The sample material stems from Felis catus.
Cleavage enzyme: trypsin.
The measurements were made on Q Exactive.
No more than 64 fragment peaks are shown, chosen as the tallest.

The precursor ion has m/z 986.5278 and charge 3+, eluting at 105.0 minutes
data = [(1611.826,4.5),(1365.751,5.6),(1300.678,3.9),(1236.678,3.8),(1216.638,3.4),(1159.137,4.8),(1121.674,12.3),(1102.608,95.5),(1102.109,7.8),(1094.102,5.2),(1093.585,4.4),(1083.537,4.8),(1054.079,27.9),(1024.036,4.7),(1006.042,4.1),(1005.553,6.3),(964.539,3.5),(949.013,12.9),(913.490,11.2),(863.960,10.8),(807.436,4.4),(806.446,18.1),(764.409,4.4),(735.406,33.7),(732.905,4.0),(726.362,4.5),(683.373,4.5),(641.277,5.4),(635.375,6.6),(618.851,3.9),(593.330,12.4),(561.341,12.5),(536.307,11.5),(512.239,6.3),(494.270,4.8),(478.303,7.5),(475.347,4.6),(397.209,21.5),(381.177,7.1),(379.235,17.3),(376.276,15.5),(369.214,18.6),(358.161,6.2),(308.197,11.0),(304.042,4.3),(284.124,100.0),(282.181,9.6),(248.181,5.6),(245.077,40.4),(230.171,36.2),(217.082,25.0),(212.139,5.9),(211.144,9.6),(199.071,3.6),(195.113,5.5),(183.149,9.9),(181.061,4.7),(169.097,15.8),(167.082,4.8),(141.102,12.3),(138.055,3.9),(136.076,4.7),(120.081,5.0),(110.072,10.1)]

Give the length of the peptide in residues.
22 amino acid residues.

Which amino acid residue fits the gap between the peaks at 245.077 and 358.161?
For a gap of 113.084, the match is leucine or isoleucine (L/I), with residue mass 113.084.

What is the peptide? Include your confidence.
DELPADLPPLAVDFVEDK[+229.1629]EVC[+57.0215]K[+229.1629] - almost certain, 99%

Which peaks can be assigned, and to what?
y1 = 376.276; y2 = 536.307; y3 = 635.375; y4 = 764.409; y5 = 1121.674; y5²⁺ = 561.341; y6²⁺ = 618.851; y7 = 1365.751; y7²⁺ = 683.373; y8²⁺ = 732.905; y9²⁺ = 806.446; y10²⁺ = 863.960; y11²⁺ = 913.490; y12²⁺ = 949.013; y13²⁺ = 1005.553; y14²⁺ = 1054.079; y15²⁺ = 1102.608; y16²⁺ = 1159.137; b2 = 245.077; b3 = 358.161; b6 = 641.277; y15-H2O²⁺ = 1093.585; y15-NH3²⁺ = 1094.102; a2 = 217.082; PA-CO internal = 141.102; PA internal = 169.097; LP-CO internal = 183.149; PP internal = 195.113; LP internal = 211.144; LPA internal = 282.181; PAD internal = 284.124; LPP internal = 308.197; PPLA internal = 379.235; LPAD internal = 397.209; PPLAV internal = 478.303; PPLAVD internal = 593.330; imm F = 120.081; cleaved tag = 230.171